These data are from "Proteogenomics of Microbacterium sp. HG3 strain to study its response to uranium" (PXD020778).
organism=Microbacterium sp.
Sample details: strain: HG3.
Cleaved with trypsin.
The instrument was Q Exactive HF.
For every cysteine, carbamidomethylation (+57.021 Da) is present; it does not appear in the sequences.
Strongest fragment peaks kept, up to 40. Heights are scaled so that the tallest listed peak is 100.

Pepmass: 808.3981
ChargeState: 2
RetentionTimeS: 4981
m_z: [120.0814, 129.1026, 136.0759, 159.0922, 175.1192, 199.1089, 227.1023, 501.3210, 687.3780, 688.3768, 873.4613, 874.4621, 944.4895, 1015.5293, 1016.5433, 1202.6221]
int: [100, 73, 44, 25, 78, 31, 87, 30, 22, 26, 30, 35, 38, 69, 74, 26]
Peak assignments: 159.0922 W immonium | 175.1192 y1 | 501.3210 y5 | 687.3780 y7 | 873.4613 y8 | 944.4895 y9 | 1015.5293 y10
Putative peptide: TSPEWAAWAN[Deamidated]GVAVR (prob. 0.85); alternatively anything else (prob. 0.15)
Calculated monoisotopic mass: 1614.7791 Da
Error: +1.6 ppm
Cleavages seen: 6 of 14
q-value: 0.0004
Order not shown by the fragments: T1-W5, A9-N10, G11-V14